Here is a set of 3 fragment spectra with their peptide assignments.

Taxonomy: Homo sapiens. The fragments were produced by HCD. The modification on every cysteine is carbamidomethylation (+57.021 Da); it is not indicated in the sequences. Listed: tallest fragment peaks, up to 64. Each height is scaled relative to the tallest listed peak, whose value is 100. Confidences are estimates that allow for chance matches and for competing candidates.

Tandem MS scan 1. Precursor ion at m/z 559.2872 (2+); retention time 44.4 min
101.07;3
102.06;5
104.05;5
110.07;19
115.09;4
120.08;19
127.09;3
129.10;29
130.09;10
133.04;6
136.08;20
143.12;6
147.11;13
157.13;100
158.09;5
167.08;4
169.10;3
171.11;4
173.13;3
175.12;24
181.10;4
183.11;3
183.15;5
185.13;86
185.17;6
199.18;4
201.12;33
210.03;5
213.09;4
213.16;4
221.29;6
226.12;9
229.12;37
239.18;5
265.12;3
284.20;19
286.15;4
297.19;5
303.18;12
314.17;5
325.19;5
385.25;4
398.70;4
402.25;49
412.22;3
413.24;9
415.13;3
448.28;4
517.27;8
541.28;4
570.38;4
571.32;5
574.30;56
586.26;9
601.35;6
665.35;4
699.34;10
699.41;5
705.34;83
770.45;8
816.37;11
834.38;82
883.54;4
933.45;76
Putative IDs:
1. AIVEMGDVGAR	secure
Mods: none
Backbone bonds with an ion: 8 of 10
Fragment annotation:
- imm E, 102.06
- imm M, 104.05
- a2, 157.13
- y1-NH3, 158.09
- y1, 175.12
- b2, 185.13
- internal-IV-CO, 185.17
- internal-VE-CO, 201.12
- internal-IV, 213.16
- internal-VE, 229.12
- b3, 284.20
- y3-NH3, 286.15
- y3, 303.18
- a4, 385.25
- y4, 402.25
- b4, 413.24
- y5, 517.27
- y6, 574.30
- y7, 705.34
- y8-H2O, 816.37
- y8, 834.38
- y9, 933.45

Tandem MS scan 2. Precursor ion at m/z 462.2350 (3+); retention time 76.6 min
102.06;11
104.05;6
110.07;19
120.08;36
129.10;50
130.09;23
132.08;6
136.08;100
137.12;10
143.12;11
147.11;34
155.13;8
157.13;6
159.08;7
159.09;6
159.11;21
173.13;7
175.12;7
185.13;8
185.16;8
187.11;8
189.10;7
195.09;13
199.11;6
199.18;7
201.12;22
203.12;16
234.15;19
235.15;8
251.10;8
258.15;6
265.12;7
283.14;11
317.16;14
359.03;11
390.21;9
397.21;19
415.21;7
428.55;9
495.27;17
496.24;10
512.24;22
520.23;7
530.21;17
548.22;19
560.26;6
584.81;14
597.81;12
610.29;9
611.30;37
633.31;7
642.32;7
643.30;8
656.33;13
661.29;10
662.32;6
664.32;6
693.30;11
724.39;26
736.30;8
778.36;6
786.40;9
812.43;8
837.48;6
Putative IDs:
1. TN(deam)HGHILVDYSK	secure
Mods: deamidation on N2
Backbone bonds with an ion: 9 of 11
Fragment annotation:
- imm H, 110.07
- y1-H2O, 129.10
- y1-NH3, 130.09
- imm Y, 136.08
- y1, 147.11
- internal-HG, 195.09
- y3²⁺, 199.11
- y2, 234.15
- internal-YS, 251.10
- y10³⁺, 390.21
- y3, 397.21
- y11³⁺, 428.55
- y4, 512.24
- a5, 520.23
- b5-H2O, 530.21
- b5, 548.22
- y10²⁺, 584.81
- y5, 611.30
- y11-H2O²⁺, 633.31
- y11²⁺, 642.32
- b6-H2O, 643.30
- y6, 724.39
- y7, 837.48

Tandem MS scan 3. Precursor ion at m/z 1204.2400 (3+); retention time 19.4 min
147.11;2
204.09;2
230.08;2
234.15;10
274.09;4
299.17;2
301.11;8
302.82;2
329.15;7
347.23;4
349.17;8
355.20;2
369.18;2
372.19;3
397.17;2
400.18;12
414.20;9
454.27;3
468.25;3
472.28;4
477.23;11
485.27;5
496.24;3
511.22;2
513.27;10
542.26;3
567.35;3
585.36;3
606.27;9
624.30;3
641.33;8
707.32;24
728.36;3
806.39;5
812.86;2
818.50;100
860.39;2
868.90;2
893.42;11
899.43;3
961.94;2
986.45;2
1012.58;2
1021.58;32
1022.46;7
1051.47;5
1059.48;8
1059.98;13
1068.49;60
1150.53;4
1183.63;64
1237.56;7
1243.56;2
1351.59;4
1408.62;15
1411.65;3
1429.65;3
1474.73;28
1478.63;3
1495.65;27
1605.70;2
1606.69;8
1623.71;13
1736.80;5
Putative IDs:
1. (ac)-FYPREAKVQWKVDNALQSGNSQESVTEQDSK	probable
Mods: acetylation on the N-terminus
Backbone bonds with an ion: 17 of 30
Fragment annotation:
- y1, 147.11
- internal-DN, 230.08
- y2, 234.15
- internal-NAL, 299.17
- internal-DNA, 301.11
- internal-VDN, 329.15
- y3, 349.17
- internal-VDNA, 400.18
- internal-DNAL, 414.20
- y4, 477.23
- y5, 606.27
- y6, 707.32
- b6, 806.39
- y16-NH3²⁺, 860.39
- y16²⁺, 868.90
- y8, 893.42
- y9, 1022.46
- y20-H2O²⁺, 1059.48
- y20-NH3²⁺, 1059.98
- y20²⁺, 1068.49
- y10, 1150.53
- y11, 1237.56
- y12, 1351.59
- y13, 1408.62
- y14-NH3, 1478.63
- y14, 1495.65
- y15-H2O, 1605.70
- y15-NH3, 1606.69
- y15, 1623.71
- y16, 1736.80